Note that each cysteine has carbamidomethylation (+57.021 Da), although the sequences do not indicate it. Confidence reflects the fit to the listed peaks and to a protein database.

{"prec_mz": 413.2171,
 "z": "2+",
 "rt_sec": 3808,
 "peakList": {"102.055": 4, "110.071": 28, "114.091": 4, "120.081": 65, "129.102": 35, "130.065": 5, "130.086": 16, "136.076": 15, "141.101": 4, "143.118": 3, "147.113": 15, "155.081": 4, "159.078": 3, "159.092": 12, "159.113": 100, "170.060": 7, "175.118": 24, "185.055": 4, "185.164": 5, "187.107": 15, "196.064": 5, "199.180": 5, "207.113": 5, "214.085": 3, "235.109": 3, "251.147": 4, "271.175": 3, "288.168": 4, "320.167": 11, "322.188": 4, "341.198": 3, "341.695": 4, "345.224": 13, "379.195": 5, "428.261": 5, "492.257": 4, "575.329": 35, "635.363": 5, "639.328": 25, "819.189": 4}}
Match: SVFM(+15.99)GLR (prob. 0.95)
Modified residues: oxidation on M4; Elemental formula: C36H60N10O10S; Precursor mass error: -2.2 ppm; Explained intensity: 59%; Backbone bonds with an ion: 4 of 6; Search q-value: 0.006; Order not fixed by the main ion series: S1-V2, G5-L6
Matched peaks:
| m/z | ion |
|---|---|
| 159.113 | a_2 |
| 120.081 | imm(F) |
| 575.329 | y_5-64 |
| 639.328 | y_5 |
| 175.118 | y_1 |
| 187.107 | b_2 |
| 345.224 | y_3 |
| 320.167 | y_5^2+ |
| 428.261 | y_4-64 |
| 288.168 | y_5-64^2+ |
| 492.257 | y_4 |
| 271.175 | y_2-17 |

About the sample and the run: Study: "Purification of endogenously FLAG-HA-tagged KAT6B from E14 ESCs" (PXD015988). The sample analysed here came from Mus musculus. Sample details: strain: E14 embryonic stem cells; material: nuclear extract; genotype: endogenous N-terminal FLAG-HA-tagged Kat6b; treatment: FLAG affinity purification, bait KAT6B; extract: anti-FLAG pull-down eluate, in-gel trypsin digest. enzyme=trypsin. MS/MS on Orbitrap Fusion Lumos, fragmentation by HCD.